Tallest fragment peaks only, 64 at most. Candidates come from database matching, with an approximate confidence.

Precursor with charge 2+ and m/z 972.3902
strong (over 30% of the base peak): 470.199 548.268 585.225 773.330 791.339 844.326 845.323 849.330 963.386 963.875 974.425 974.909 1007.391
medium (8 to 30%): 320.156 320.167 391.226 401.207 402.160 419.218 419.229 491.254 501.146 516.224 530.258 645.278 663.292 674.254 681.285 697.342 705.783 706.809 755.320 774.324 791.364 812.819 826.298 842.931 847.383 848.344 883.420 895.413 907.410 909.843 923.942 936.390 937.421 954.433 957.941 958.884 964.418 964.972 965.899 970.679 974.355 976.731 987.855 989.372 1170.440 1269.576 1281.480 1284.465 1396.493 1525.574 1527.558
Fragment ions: 470.199 [y3], 585.225 [y4], 844.326 [y6], 1007.391 [y7], 1170.440 [y8], 1281.480 [y9], 1396.493 [y10], 1525.574 [y11], 812.819 [y12++], 848.344 [y13++], 320.156 [b3], 419.229 [b4], 548.268 [b5], 663.292 [b6], 774.324 [b7], 989.372 [y7-H2O], 401.207 [b4-H2O], 530.258 [b5-H2O], 645.278 [b6-H2O], 963.386 [precursor-H2O++], 963.875 [precursor-NH3++]
Peptide: FTAVEDQ[-17.0265]YYC[+57.0215]VDC[+57.0215]YK [likely]
Neutral mass: 1942.766 Da

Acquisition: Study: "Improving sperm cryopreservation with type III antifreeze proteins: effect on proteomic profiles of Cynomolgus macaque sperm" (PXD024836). The study asks how antifreeze protein III (AFP III) protects cynomolgus macaque sperm during cryopreservation. Sperm proteomes of three groups were compared: fresh sperm, sperm frozen-thawed without AFP III, and sperm frozen-thawed with 0.1 µg/ml AFP III. Recorded for this sample: organism: Macaca fascicularis; material: sperm. Digestion enzyme: trypsin. The instrument used was timsTOF Pro.